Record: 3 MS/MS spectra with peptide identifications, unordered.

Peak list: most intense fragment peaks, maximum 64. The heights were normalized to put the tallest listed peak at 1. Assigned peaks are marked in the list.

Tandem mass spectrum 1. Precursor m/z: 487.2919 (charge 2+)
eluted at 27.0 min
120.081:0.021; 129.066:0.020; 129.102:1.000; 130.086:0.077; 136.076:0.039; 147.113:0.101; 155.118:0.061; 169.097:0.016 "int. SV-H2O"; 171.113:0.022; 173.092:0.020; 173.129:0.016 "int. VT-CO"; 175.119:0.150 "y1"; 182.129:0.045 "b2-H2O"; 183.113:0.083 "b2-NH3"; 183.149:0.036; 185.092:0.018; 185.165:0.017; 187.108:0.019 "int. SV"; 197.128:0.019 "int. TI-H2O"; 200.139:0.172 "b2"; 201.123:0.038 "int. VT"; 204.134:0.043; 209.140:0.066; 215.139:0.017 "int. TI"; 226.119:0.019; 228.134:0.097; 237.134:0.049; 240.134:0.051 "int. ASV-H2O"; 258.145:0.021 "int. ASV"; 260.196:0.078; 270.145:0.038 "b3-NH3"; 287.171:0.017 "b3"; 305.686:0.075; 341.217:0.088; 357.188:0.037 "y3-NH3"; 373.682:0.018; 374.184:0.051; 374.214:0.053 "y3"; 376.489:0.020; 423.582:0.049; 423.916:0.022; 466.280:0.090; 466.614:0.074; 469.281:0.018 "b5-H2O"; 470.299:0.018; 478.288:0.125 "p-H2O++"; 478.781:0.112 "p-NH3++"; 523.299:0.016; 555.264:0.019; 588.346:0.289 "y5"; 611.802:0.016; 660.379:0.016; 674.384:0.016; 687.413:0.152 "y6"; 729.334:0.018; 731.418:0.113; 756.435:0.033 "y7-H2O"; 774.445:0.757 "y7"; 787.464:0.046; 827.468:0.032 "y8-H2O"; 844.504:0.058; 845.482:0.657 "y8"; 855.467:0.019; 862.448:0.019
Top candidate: KASVTIQAR [0.99]
PTMs: none
Chemical formula: C41H76N14O13
Theoretical neutral mass: 972.5716 Da
Share of listed intensity explained: 53%
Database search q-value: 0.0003

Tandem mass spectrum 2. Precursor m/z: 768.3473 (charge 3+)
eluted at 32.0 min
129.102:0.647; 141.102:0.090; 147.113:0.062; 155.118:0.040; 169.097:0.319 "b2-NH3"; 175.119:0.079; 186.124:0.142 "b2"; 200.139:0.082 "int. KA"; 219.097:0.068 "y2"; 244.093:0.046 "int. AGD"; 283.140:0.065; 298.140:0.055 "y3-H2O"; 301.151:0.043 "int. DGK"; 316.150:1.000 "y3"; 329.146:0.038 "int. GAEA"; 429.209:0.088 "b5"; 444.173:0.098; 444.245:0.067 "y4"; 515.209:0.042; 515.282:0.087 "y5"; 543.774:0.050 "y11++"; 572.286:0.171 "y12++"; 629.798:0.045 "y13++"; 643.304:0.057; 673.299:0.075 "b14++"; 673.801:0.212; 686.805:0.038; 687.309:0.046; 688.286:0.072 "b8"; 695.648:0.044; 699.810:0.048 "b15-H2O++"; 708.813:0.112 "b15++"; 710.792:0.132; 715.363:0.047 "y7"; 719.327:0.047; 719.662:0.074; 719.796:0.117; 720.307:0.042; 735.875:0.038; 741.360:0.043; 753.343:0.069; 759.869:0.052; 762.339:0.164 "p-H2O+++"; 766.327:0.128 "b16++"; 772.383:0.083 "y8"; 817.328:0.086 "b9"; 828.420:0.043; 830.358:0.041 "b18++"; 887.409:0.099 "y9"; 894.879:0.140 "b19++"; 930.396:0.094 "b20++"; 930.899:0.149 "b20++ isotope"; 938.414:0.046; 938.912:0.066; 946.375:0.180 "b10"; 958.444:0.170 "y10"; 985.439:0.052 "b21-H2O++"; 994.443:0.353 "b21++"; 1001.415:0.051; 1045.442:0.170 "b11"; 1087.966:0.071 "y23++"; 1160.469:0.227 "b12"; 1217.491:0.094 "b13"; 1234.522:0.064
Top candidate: KGAGDGSDEEVDGKADGAEAKPAE [0.99]
PTMs: none
Chemical formula: C92H147N27O42
Theoretical neutral mass: 2302.0197 Da
Share of listed intensity explained: 67%
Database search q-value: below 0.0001

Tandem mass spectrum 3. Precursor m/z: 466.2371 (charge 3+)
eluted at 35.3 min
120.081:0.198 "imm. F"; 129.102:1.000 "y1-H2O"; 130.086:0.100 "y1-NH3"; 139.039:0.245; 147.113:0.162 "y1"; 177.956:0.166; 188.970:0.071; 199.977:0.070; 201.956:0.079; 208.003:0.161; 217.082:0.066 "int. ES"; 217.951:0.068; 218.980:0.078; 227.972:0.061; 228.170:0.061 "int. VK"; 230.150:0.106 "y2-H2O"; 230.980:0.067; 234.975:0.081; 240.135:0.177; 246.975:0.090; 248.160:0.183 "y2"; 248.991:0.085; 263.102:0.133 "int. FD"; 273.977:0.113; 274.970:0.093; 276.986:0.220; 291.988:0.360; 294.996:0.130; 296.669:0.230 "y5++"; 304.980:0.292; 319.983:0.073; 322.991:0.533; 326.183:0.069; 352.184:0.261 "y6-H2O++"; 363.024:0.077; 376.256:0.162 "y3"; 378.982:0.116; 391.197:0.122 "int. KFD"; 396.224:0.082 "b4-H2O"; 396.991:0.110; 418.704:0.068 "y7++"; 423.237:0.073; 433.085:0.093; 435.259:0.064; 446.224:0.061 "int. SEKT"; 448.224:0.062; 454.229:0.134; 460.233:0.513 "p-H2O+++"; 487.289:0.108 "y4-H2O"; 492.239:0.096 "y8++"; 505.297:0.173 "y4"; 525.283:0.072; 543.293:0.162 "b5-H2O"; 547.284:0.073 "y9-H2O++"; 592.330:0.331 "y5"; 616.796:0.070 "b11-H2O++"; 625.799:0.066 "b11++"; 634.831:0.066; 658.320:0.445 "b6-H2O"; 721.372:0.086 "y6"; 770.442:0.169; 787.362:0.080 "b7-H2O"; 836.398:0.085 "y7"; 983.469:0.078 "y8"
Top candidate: EGVKFDESEKTK [0.99]
PTMs: none
Chemical formula: C60H97N15O23
Theoretical neutral mass: 1395.6882 Da
Share of listed intensity explained: 55%
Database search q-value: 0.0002

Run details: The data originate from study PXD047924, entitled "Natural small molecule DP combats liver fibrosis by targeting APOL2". This sample is of Homo sapiens origin. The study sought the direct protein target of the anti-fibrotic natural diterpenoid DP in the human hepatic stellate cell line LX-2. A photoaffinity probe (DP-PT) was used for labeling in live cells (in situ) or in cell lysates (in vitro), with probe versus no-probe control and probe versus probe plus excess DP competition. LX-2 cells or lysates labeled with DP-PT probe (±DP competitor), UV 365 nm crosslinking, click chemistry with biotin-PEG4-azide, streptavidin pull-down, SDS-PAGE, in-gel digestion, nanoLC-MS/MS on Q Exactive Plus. The digestion used trypsin. Fragmentation | HCD.